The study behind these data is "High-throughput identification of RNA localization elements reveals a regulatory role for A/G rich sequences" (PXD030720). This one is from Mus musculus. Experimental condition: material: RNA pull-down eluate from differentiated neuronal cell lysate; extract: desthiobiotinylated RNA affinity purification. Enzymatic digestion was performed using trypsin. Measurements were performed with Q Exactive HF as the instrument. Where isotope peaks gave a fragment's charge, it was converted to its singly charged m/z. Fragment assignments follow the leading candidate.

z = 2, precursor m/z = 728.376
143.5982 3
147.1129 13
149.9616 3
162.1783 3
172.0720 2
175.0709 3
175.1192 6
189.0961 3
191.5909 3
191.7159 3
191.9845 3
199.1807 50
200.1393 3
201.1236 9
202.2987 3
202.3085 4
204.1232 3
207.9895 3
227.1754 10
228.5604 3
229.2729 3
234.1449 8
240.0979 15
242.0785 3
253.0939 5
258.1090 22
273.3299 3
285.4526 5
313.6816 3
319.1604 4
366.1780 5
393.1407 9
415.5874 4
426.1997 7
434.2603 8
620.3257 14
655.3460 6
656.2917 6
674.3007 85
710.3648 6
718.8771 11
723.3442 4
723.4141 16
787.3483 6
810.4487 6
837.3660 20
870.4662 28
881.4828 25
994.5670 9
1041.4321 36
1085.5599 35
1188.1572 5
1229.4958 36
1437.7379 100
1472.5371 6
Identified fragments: 147.1129 y1+ +K; 234.1449 y2+ +S; 434.2603 y4+ +LS; 620.3257 y6+ +AD; 870.4662 y8+ +HI; 1085.5599 y10+ +SQ; 258.1090 b2+ +EQ; 723.3442 b6+; 655.3460 y12-NH3++; 240.0979 b2-H2O+
ID: EQISQHIADLSSK
How sure: confident
Modified residues: none | Elemental formula: C61H102N18O23 | Calculated mass: 1454.7365 Da | Intensity explained: 22% | Bonds covered: 8 of 12 | Protein match: DNA ligase 3 (Lig3, P97386) | Position in protein: 176-188 | Species: Mus musculus | Order taken from the database: E1-Q2, S4-Q5, A8-D9, L10-S11